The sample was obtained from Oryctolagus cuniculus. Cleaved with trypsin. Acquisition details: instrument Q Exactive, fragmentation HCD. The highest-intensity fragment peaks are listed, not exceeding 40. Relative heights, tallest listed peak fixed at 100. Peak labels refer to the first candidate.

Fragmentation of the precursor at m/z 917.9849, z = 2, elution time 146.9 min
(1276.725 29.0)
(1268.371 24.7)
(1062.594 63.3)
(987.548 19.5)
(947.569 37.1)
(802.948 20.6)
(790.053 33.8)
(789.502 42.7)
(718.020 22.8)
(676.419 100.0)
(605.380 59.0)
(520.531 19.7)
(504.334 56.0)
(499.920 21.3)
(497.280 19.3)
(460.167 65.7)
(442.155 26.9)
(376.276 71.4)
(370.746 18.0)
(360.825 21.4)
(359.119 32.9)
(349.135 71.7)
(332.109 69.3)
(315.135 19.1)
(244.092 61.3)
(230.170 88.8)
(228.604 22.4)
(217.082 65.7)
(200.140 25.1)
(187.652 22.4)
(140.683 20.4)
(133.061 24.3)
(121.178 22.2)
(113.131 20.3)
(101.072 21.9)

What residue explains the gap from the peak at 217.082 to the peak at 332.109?
The difference is 115.027, which corresponds to aspartate (D), residue mass 115.027.

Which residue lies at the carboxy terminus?
Lysine (K)

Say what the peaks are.
376.276 y1 +K[+229.1629], 504.334 y2 +Q, 605.380 y3 +T, 676.419 y4 +A, 789.502 y5 +L, 947.569 y7 +SA, 1062.594 y8 +D, 1276.725 y10 +TI, 217.082 b2 +TD, 332.109 b3 +D, 460.167 b4 +Q, 442.155 b4-18, 244.092 int(DQ), 359.119 int(DDQ), 101.072 Q immonium, 230.170 cleaved tag

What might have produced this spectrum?
TDDQVTIDSALATQK[+229.1629]
How sure: 0.99

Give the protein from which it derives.
Isocitrate dehydrogenase [NADP] (IDH2, A0A5F9DQ55), residues 110 to 124.

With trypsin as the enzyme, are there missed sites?
No site was missed.